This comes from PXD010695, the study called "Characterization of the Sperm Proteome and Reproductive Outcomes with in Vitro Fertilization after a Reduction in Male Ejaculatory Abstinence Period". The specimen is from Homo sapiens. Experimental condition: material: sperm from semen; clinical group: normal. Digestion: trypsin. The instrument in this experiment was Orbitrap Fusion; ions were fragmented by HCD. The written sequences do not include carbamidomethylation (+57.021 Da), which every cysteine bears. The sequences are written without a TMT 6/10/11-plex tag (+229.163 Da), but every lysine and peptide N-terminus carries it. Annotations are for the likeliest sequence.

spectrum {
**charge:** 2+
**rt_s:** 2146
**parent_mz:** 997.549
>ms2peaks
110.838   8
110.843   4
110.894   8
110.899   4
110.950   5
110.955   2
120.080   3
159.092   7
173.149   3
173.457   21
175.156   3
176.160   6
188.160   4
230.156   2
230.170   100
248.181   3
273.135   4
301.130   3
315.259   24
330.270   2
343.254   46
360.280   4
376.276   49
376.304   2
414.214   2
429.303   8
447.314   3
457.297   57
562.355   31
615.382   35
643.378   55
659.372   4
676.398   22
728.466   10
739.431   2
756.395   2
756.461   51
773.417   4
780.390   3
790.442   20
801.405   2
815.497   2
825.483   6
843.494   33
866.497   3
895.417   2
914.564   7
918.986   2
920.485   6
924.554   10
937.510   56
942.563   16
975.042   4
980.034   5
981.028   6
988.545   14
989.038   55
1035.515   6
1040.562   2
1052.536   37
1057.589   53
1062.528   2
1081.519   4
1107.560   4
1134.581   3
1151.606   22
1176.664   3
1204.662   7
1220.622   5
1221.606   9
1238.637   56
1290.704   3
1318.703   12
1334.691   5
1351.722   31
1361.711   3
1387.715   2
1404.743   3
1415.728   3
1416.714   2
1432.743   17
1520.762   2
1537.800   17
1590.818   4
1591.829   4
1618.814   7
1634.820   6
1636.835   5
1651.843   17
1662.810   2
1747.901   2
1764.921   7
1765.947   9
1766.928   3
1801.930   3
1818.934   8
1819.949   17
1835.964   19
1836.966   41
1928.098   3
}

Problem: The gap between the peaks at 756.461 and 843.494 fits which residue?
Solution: Here the gap is 87.033, a match for serine (S) with its residue mass of 87.032.

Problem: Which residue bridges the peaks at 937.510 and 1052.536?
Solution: A difference of 115.026 is observed; it matches aspartate (D), residue mass 115.027.

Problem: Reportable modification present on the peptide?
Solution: No, none to report.

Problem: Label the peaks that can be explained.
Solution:
* 376.276 = y1
* 562.355 = y2
* 676.398 = y3
* 790.442 = y4
* 937.510 = y5
* 1052.536 = y6
* 1151.606 = y7
* 1238.637 = y8
* 1351.722 = y9
* 1537.800 = y10
* 1651.843 = y11
* 343.254 = b1
* 457.297 = b2
* 643.378 = b3
* 756.461 = b4
* 843.494 = b5
* 942.563 = b6
* 1057.589 = b7
* 1204.662 = b8
* 1318.703 = b9
* 1432.743 = b10
* 1618.814 = b11
* 659.372 = y3-NH3
* 773.417 = y4-NH3
* 920.485 = y5-NH3
* 1035.515 = y6-NH3
* 1134.581 = y7-NH3
* 1220.622 = y8-H2O
* 1221.606 = y8-NH3
* 1334.691 = y9-NH3
* 1520.762 = y10-NH3
* 1634.820 = y11-NH3
* 739.431 = b4-NH3
* 825.483 = b5-H2O
* 924.554 = b6-H2O
* 1040.562 = b7-NH3
* 1415.728 = b10-NH3
* 315.259 = a1
* 429.303 = a2
* 615.382 = a3
* 728.466 = a4
* 815.497 = a5
* 914.564 = a6
* 1176.664 = a8
* 1290.704 = a9
* 1404.743 = a10
* 1590.818 = a11
* 988.545 = precursor-H2O(2+)
* 989.038 = precursor-NH3(2+)
* 273.135 = int. NW-CO
* 301.130 = int. NW
* 414.214 = int. NWL
* 120.080 = imm F
* 159.092 = imm W
* 230.170 = whole tag
* 1591.829 = a11+i

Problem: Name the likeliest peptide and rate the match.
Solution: LNWLSVDFNNWK 99%

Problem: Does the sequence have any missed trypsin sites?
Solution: No site was missed.

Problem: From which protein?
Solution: Prostaglandin E synthase 3 (PTGES3, Q15185), residues 96 to 107.

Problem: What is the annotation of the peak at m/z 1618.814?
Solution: The m/z 1618.814 peak is b11, meaning the first 11 residues (LNWLSVDFNNW), charge 1+.

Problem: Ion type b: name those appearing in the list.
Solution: b1, b2, b3, b4, b5, b6, b7, b8, b9, b10 and b11.